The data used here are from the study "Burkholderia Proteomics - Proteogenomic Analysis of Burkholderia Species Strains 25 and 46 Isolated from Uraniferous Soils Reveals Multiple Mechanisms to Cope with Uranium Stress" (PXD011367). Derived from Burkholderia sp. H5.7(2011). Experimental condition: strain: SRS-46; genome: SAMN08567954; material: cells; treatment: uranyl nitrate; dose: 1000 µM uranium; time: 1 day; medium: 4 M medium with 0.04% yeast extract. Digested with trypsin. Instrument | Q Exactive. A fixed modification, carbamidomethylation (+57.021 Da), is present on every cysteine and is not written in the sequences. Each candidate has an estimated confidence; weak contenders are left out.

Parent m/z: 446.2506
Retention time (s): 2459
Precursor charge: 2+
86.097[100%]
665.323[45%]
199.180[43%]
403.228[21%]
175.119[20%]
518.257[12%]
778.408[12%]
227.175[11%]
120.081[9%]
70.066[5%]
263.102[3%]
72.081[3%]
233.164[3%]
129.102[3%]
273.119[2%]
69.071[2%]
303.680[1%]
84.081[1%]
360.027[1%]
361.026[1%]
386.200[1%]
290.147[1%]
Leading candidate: ILFDIDR
Reliability: 99%
Elemental formula: C41H66N10O12 | Mass error: +0.5 ppm | Intensity explained: 93% | Bond coverage: 6 of 6 | Neutral mass: 890.487 Da | Stretches of unproven order: none
Fragment assignments:
86.097: L/I immonium
120.081: F immonium
175.119: y1
199.180: a2
227.175: b2
263.102: int FD
273.119: y2-NH3
290.147: y2
386.200: y3-NH3
403.228: y3
518.257: y4
665.323: y5
778.408: y6